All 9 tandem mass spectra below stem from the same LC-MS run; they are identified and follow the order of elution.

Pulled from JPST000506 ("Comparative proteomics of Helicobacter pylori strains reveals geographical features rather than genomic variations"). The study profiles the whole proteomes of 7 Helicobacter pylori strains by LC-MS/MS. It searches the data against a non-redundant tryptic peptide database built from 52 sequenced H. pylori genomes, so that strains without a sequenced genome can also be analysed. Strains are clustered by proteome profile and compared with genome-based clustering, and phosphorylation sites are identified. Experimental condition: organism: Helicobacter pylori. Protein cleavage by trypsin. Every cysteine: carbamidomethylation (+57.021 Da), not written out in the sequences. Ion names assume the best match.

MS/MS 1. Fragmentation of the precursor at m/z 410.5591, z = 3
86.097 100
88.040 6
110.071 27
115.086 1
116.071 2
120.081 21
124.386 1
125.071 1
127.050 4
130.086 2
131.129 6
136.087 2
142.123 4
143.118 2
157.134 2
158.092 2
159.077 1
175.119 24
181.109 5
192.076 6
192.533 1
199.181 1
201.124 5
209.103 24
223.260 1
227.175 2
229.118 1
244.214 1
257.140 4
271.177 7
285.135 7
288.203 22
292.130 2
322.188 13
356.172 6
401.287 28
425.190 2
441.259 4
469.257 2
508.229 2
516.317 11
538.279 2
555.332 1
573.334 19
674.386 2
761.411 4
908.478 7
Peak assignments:
m/z 86.097: Imm-L/I
m/z 88.040: Imm-D
m/z 110.071: Imm-H
m/z 120.081: Imm-F
m/z 157.134: a2+
m/z 158.092: y1-NH3+
m/z 159.077: TG internal
m/z 175.119: y1+
m/z 181.109: AH-CO internal
m/z 199.181: LL-CO internal
m/z 201.124: DL-CO internal
m/z 209.103: AH internal
m/z 227.175: LL internal
m/z 229.118: DL internal
m/z 257.140: HF-CO internal
m/z 271.177: y2-NH3+
m/z 285.135: HF internal
m/z 288.203: y2+
m/z 322.188: b3+
m/z 356.172: AHF internal
m/z 401.287: y3+
m/z 441.259: a4+
m/z 469.257: b4+
m/z 516.317: y4+
m/z 538.279: b5-H2O+
m/z 555.332: y5-H2O+
m/z 573.334: y5+
m/z 674.386: y6+
m/z 761.411: y7+
m/z 908.478: y8+
Plausible peptides:
  IAHFSTGDLLR	very high, 99%
Calculated monoisotopic mass: 1228.6564 Da

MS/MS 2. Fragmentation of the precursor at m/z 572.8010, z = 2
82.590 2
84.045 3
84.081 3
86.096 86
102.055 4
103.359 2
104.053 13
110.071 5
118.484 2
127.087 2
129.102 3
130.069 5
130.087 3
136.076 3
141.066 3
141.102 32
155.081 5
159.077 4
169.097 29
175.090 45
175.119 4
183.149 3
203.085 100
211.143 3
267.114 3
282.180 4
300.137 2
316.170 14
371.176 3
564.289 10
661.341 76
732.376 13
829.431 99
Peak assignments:
m/z 86.096: Imm-L/I
m/z 104.053: Imm-M
m/z 127.087: PG-CO internal
m/z 141.102: PA-CO internal
m/z 155.081: PG internal
m/z 169.097: PA internal
m/z 175.090: a2+
m/z 175.119: y1+
m/z 183.149: LP-CO internal
m/z 203.085: b2+
m/z 211.143: LP internal
m/z 282.180: ALP internal
m/z 316.170: b3+
m/z 564.289: y5+
m/z 661.341: y6+
m/z 732.376: y7+
m/z 829.431: y8+
Plausible peptides:
  MALPAPGFNAR	very high, 99%
Calculated monoisotopic mass: 1143.5859 Da

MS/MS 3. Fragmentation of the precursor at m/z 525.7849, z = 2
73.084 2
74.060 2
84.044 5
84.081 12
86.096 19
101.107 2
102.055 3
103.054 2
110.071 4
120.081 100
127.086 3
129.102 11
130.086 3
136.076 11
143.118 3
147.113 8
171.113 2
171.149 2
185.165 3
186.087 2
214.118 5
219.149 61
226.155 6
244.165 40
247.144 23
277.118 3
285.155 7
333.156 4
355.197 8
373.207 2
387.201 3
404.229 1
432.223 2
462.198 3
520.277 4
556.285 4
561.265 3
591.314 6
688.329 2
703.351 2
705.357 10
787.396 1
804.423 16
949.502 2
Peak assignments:
m/z 84.044: Imm-E-H2O
m/z 84.081: Imm-K-NH3
m/z 101.107: Imm-K
m/z 102.055: Imm-E
m/z 120.081: Imm-F
m/z 129.102: y1-H2O+
m/z 130.086: y1-NH3+
m/z 147.113: y1+
m/z 186.087: NA internal
m/z 214.118: VN internal
m/z 219.149: a2+
m/z 226.155: y2-H2O+
m/z 244.165: y2+
m/z 247.144: b2+
m/z 277.118: FE internal
m/z 285.155: VNA internal
m/z 333.156: NAF internal
m/z 355.197: y3-H2O+
m/z 373.207: y3+
m/z 432.223: VNAF internal
m/z 462.198: NAFE internal
m/z 520.277: y4+
m/z 591.314: y5+
m/z 688.329: y6-NH3+
m/z 705.357: y6+
m/z 787.396: y7-NH3+
m/z 804.423: y7+
Plausible peptides:
  FVVNAFEPK	very high, 99%
Calculated monoisotopic mass: 1049.5546 Da

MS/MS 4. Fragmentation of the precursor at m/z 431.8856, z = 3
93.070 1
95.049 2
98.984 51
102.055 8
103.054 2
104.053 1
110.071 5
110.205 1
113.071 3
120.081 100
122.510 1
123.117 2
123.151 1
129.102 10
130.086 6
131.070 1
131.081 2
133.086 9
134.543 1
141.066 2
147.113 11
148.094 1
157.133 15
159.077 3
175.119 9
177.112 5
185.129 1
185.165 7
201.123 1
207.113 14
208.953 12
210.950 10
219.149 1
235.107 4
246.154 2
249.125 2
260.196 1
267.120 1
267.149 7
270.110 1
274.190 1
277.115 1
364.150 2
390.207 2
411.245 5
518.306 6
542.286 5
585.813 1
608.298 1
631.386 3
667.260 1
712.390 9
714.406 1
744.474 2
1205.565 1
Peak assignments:
m/z 102.055: Imm-E
m/z 104.053: Imm-M
m/z 110.071: Imm-H
m/z 120.081: Imm-F
m/z 175.119: y1+
m/z 267.149: a2+
m/z 274.190: y2+
m/z 411.245: y3+
m/z 542.286: y4+
m/z 712.390: y6+
Plausible peptides:
  FFGTEGLMHVR	high, 95%
Calculated monoisotopic mass: 1292.6336 Da

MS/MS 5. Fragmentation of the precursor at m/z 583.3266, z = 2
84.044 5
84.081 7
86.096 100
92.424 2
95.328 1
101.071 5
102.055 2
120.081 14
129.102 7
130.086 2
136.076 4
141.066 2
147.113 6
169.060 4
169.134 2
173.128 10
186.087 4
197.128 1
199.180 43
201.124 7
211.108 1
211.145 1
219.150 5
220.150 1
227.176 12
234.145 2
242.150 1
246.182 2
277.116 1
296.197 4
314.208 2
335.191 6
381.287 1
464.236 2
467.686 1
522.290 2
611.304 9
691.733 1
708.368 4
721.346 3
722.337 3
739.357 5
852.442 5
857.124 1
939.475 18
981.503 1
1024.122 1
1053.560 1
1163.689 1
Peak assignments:
m/z 84.044: Imm-E-H2O
m/z 84.081: Imm-K-NH3
m/z 86.096: Imm-L/I
m/z 101.071: Imm-Q
m/z 102.055: Imm-E
m/z 120.081: Imm-F
m/z 129.102: y1-H2O+
m/z 130.086: y1-NH3+
m/z 147.113: y1+
m/z 173.128: LS-CO internal
m/z 199.180: a2+
m/z 201.124: LS internal
m/z 227.176: b2+
m/z 234.145: y2+
m/z 242.150: LQ internal
m/z 277.116: FE internal
m/z 296.197: b3-H2O+
m/z 314.208: b3+
m/z 335.191: y3+
m/z 464.236: y4+
m/z 611.304: y5+
m/z 721.346: y6-H2O+
m/z 722.337: y6-NH3+
m/z 739.357: y6+
m/z 852.442: y7+
m/z 939.475: y8+
Plausible peptides:
  LLSLQFETSK	very high, 99%
Calculated monoisotopic mass: 1164.6390 Da

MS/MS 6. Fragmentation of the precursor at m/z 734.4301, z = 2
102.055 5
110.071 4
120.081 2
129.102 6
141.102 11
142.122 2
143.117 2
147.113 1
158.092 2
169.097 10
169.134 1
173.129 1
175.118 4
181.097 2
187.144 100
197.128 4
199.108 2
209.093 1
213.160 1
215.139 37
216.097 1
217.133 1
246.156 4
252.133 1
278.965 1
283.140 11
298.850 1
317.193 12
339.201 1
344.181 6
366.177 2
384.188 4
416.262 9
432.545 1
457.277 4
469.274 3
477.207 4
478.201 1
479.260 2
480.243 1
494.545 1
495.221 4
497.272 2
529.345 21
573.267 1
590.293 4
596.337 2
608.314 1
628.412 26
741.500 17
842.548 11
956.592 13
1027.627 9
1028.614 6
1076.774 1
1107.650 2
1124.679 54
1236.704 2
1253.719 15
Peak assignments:
m/z 102.055: Imm-E
m/z 141.102: PA-CO internal
m/z 158.092: y1-NH3+
m/z 169.097: PA internal
m/z 175.118: y1+
m/z 187.144: a2+
m/z 197.128: b2-H2O+
m/z 213.160: LV internal
m/z 215.139: b2+
m/z 216.097: NT internal
m/z 246.156: y2+
m/z 283.140: PAN internal
m/z 317.193: y3+
m/z 344.181: b3+
m/z 384.188: PANT internal
m/z 416.262: y4+
m/z 497.272: PANTL internal
m/z 529.345: y5+
m/z 596.337: PANTLV internal
m/z 628.412: y6+
m/z 741.500: y7+
m/z 842.548: y8+
m/z 956.592: y9+
m/z 1027.627: y10+
m/z 1107.650: y11-NH3+
m/z 1124.679: y11+
m/z 1236.704: y12-NH3+
m/z 1253.719: y12+
Plausible peptides:
  TIEPANTLVLVAAR	very high, 99%
Calculated monoisotopic mass: 1466.8457 Da

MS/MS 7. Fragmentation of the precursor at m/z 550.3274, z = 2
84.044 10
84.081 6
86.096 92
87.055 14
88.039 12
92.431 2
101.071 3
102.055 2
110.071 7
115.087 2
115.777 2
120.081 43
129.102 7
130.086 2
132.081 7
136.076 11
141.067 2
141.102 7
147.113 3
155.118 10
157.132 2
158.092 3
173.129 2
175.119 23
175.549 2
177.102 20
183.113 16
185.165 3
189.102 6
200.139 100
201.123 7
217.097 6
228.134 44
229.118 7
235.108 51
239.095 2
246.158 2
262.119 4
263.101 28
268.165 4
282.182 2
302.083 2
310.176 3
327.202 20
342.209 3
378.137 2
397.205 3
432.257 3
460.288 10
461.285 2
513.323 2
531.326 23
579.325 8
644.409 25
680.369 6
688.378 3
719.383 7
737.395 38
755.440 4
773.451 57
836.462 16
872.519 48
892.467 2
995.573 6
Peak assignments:
m/z 84.044: Imm-E-H2O
m/z 86.096: Imm-L/I
m/z 87.055: a1+
m/z 102.055: Imm-E
m/z 158.092: y1-NH3+
m/z 175.119: y1+
m/z 200.139: a2+
m/z 201.123: VE-CO internal
m/z 228.134: b2+
m/z 229.118: VE internal
m/z 246.158: y2+
m/z 310.176: b3-NH3+
m/z 327.202: b3+
m/z 342.209: y3-NH3+
m/z 460.288: y4+
m/z 531.326: y5+
m/z 644.409: y6+
m/z 755.440: y7-H2O+
m/z 773.451: y7+
m/z 872.519: y8+
Plausible peptides:
  NLVELATLAR	very high, 99%
Calculated monoisotopic mass: 1098.6397 Da

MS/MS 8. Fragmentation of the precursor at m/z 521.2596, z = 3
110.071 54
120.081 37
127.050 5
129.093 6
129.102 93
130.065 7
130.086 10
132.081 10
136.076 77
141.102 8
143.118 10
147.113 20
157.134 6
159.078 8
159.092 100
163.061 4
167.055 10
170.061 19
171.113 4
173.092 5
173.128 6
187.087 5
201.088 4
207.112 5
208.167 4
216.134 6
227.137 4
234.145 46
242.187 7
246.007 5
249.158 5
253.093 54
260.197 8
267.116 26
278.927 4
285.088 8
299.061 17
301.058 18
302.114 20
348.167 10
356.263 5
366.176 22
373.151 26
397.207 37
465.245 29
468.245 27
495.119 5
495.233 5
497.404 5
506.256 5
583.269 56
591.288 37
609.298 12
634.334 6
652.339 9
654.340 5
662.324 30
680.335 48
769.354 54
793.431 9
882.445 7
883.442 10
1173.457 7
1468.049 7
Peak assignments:
m/z 110.071: Imm-H
m/z 127.050: b2++
m/z 129.102: y1-H2O+
m/z 130.086: y1-NH3+
m/z 136.076: Imm-Y
m/z 147.113: y1+
m/z 159.078: SA internal
m/z 159.092: Imm-W
m/z 216.134: y2-H2O+
m/z 234.145: y2+
m/z 253.093: b2+
m/z 302.114: WD internal
m/z 348.167: b3-H2O+
m/z 366.176: b3+
m/z 373.151: WDA internal
m/z 397.207: y3+
m/z 465.245: b4+
m/z 468.245: y4+
m/z 583.269: y5+
m/z 591.288: b6-H2O+
m/z 609.298: b6+
m/z 652.339: a7+
m/z 662.324: b7-H2O+
m/z 680.335: b7+
m/z 769.354: y6+
Plausible peptides:
  HDLVGSALWDAYSK	very high, 99%
Calculated monoisotopic mass: 1560.7573 Da

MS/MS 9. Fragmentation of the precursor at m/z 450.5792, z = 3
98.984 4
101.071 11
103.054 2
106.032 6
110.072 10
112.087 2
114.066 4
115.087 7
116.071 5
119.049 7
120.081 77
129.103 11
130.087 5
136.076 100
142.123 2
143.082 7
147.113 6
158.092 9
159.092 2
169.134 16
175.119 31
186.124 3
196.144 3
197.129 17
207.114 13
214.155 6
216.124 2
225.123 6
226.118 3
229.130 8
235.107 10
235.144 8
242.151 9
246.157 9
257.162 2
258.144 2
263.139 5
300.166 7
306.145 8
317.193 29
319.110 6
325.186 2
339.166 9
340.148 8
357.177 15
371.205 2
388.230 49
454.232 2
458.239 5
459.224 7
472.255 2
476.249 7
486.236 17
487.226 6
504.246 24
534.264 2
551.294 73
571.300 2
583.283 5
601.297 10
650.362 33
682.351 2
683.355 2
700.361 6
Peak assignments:
m/z 101.071: a1+
m/z 112.087: Imm-R-NH3
m/z 115.087: AA-CO internal
m/z 120.081: Imm-F
m/z 136.076: Imm-Y
m/z 143.082: AA internal
m/z 158.092: y1-NH3+
m/z 169.134: PV-CO internal
m/z 175.119: y1+
m/z 197.129: PV internal
m/z 207.114: YA-CO internal
m/z 214.155: a2+
m/z 225.123: b2-NH3+
m/z 229.130: y2-NH3+
m/z 235.107: YA internal
m/z 235.144: VY-CO internal
m/z 242.151: b2+
m/z 246.157: y2+
m/z 263.139: VY internal
m/z 300.166: y3-NH3+
m/z 306.145: YAA internal
m/z 317.193: y3+
m/z 339.166: b3-H2O+
m/z 340.148: b3-NH3+
m/z 357.177: b3+
m/z 371.205: y4-NH3+
m/z 388.230: y4+
m/z 459.224: DFPV internal
m/z 476.249: a4+
m/z 486.236: b4-H2O+
m/z 504.246: b4+
m/z 534.264: y5-NH3+
m/z 551.294: y5+
m/z 583.283: b5-H2O+
m/z 601.297: b5+
m/z 650.362: y6+
m/z 682.351: b6-H2O+
m/z 700.361: b6+
Plausible peptides:
  QLDFPVVYAAAR	very high, 99%
Calculated monoisotopic mass: 1348.7139 Da